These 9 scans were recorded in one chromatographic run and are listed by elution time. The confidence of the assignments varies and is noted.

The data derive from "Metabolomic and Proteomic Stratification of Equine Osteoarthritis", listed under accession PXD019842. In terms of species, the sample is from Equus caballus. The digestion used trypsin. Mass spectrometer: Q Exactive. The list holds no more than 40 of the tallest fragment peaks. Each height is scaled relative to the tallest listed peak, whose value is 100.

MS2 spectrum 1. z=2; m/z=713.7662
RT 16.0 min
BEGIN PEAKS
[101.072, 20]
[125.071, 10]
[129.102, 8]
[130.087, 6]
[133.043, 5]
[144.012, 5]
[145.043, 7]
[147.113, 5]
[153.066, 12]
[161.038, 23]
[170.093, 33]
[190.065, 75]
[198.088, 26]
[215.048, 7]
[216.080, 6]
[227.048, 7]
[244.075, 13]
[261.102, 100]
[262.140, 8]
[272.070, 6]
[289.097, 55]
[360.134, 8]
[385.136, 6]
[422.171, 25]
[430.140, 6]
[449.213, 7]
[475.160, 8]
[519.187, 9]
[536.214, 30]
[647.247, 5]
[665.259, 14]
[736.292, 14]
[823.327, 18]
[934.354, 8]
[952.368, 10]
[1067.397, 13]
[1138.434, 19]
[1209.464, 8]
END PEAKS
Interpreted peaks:
261.102: a2
190.065: a1
289.097: b2
536.214: y4
422.171: y3
1138.434: y10
823.327: y7
665.259: y5
736.292: y6
1067.397: y9
952.368: y8
519.187: y4-NH3
1209.464: y11
360.134: b3
475.160: b4
129.102: y1-H2O
262.140: y2
934.354: y8-H2O
130.087: y1-NH3
647.247: y5-H2O
147.113: y1
133.043: Imm-C(cam)
Interpretation: [Carbamidomethyl]-C[Carbamidomethyl]AADESAENC[Carbamidomethyl]DK
Reliability: fair, 75%

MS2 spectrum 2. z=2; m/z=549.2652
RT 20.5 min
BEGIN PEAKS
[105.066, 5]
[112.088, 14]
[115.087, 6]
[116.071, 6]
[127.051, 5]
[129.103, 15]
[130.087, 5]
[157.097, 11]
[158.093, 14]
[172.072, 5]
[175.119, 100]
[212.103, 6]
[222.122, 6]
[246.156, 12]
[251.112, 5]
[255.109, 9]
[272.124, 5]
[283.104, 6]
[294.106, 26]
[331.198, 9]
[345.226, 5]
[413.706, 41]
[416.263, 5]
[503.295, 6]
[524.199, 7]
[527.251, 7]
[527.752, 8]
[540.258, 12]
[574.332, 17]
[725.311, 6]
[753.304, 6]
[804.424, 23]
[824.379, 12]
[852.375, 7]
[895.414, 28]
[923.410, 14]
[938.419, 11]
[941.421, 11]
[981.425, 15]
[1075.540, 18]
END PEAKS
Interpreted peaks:
175.119: y1
895.414: a10
294.106: b3
804.424: y8
574.332: y6
981.425: y10-NH3
129.103: a2
158.093: y1-NH3
112.088: Imm-R-NH3
923.410: b10
246.156: y2
824.379: a9
540.258: precursor-H2O++
157.097: b2
852.375: b9
524.199: b5
503.295: y5
753.304: b8
725.311: a8
345.226: y3
416.263: y4
Interpretation: VGDTEASAVAR + a sodium ion in place of a proton (+21.982 Da) (site open)
Reliability: good, 90%

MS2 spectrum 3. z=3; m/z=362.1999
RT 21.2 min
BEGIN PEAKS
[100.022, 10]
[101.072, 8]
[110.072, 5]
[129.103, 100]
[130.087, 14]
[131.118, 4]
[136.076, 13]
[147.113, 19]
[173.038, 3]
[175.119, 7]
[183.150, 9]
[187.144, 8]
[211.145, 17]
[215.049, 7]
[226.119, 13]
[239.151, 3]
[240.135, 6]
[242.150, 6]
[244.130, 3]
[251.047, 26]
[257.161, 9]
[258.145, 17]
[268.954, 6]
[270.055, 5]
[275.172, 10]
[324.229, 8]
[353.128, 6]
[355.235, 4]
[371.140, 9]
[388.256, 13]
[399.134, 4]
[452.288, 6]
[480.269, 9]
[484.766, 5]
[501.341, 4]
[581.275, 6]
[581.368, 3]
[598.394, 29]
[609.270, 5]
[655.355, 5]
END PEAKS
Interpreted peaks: no assignments
Interpretation: no reliable match

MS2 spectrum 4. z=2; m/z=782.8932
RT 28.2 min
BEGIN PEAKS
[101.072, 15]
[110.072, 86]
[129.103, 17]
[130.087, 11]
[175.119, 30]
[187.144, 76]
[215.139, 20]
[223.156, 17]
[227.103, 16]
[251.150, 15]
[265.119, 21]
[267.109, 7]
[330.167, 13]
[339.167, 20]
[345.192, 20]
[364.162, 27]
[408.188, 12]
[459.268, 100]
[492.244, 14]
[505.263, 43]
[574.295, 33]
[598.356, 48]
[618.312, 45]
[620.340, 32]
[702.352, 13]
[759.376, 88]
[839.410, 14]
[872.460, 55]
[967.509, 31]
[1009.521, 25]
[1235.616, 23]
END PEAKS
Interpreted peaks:
459.268: y4
759.376: y7
110.072: Imm-H
187.144: a2
872.460: y8
618.312: y11++
505.263: y9++
574.295: y5
175.119: y1
364.162: int PEH
1009.521: y9
1235.616: y11
215.139: b2
223.156: int HL-CO
227.103: int PE
251.150: int HL
101.072: Imm-Q
702.352: y6
330.167: b3
267.109: int EH
Interpretation: TLDPEHLGQN[Deamidated]GVQR
Reliability: firm, 98%
Error: +4.9 ppm | Intensity explained: 76%

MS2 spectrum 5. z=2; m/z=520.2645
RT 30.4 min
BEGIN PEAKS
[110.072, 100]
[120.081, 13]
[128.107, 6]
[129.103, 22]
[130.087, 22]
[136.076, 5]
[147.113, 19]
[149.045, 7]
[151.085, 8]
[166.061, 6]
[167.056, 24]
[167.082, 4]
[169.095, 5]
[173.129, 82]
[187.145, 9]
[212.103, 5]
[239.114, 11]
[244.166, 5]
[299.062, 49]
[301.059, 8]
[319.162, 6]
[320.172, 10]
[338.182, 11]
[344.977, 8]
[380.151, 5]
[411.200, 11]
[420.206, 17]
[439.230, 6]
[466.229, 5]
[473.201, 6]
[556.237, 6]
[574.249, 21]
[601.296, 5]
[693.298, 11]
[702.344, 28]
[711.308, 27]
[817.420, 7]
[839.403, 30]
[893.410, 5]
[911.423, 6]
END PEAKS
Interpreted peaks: no assignments
Interpretation: none found

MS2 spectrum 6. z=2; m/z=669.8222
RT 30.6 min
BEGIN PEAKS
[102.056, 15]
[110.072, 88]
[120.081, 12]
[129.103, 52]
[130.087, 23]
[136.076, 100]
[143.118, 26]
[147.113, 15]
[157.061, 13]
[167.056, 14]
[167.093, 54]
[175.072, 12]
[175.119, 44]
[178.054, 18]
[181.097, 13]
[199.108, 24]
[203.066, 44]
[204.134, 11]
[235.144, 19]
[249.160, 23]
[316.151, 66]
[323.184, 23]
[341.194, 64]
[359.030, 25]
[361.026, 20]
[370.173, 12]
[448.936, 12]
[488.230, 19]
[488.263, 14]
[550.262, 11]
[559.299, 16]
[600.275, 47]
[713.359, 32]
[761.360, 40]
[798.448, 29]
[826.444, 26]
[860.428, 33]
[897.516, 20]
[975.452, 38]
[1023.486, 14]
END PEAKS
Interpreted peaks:
136.076: Imm-Y
110.072: Imm-H
316.151: b3
341.194: y2
129.103: y1-H2O
203.066: b2
761.360: y6
860.428: y7
323.184: y2-H2O
130.087: y1-NH3
559.299: y4
147.113: y1
1023.486: y8
488.263: y3
120.081: Imm-F
175.072: a2
Interpretation: SDLYVSDAFH[Carbamidomethyl]K
Reliability: fair, 75%

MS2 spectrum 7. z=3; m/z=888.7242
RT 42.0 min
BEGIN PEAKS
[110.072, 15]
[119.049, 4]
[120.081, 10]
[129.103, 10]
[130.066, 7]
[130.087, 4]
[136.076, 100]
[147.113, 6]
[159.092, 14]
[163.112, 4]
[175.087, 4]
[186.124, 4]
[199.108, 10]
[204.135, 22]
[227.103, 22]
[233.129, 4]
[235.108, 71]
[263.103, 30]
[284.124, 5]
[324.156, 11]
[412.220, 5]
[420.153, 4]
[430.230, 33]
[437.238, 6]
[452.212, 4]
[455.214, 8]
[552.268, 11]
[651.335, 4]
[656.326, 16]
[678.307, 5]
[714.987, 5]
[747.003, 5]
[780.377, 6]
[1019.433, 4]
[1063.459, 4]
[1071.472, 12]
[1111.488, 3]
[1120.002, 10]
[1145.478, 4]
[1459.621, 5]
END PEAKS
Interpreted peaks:
136.076: Imm-Y
235.108: a2
430.230: y4
263.103: b2
227.103: int PE
204.135: y2
110.072: Imm-H
159.092: Imm-W
1071.472: y18++
324.156: int PPE
552.268: int PPEID
129.103: y1-H2O
120.081: Imm-F
1120.002: y19++
199.108: int PE-CO
455.214: int PEID
147.113: y1
437.238: int PPEI
747.003: y19+++
412.220: y4-H2O
678.307: y6
1459.621: y12
284.124: int PEG
651.335: int PPEIDV
130.087: y1-NH3
1145.478: y10
186.124: y2-H2O
1111.488: y19-NH3++
Interpretation: DFYPPEIDVEWQSNEHPEPEGK and a sodium ion in place of a proton (+21.982 Da), position not fixed by the fragments
Reliability: tentative, 40%

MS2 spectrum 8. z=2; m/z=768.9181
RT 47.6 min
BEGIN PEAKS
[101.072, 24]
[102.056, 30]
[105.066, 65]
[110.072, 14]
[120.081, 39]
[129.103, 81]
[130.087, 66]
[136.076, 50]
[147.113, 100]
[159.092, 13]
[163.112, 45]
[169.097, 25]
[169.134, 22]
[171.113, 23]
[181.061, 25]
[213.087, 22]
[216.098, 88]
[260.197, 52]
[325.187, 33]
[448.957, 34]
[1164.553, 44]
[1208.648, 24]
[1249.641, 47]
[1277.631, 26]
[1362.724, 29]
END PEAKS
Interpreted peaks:
147.113: y1
216.098: b2
129.103: y1-H2O
130.087: y1-NH3
260.197: y2
1249.641: a12
1164.553: b11
102.056: Imm-E
1277.631: b12
1208.648: y11
101.072: Imm-Q
Interpretation: SQLDSLAQEVALLK with a sodium ion in place of a proton (+21.982 Da); the site is not settled
Reliability: tentative, 40%
Could also be: SRGMKFAEEQLLK, speculative, 15%
The evidence is split between these peptides.

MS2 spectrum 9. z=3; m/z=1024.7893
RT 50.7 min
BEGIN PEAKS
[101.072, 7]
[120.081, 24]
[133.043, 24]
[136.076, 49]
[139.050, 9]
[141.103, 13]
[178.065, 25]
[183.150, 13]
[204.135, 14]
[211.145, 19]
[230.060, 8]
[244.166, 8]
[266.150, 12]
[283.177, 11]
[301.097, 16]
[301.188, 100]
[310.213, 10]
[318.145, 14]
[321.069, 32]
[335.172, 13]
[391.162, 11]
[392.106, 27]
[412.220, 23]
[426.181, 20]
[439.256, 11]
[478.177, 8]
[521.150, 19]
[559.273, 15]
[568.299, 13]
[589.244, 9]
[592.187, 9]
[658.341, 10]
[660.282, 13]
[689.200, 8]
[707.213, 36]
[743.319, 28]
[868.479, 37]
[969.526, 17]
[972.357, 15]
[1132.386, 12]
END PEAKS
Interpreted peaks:
301.188: y2
136.076: Imm-Y
868.479: y7
707.213: b6
321.069: b2
392.106: b3
120.081: Imm-F
133.043: a1
412.220: y3-H2O
426.181: int PPAC[Carbamidomethyl]
521.150: b4
211.145: int PL
969.526: y8
559.273: y4
972.357: b9
204.135: y1
183.150: int PL-CO
660.282: int PPAC[Carbamidomethyl]YA
568.299: int PLVEE
1132.386: b10
266.150: int PPA
283.177: y2-H2O
391.162: int FDQ
439.256: int PLVE
310.213: int PLV
658.341: y5
592.187: b5
589.244: int PPAC[Carbamidomethyl]Y
689.200: b6-H2O
101.072: Imm-Q
Interpretation: C[Carbamidomethyl]C[Carbamidomethyl]AEADPPAC[Carbamidomethyl]YATVFDQFTPLVEEPK[Carbamidomethyl]
Reliability: tentative, 40%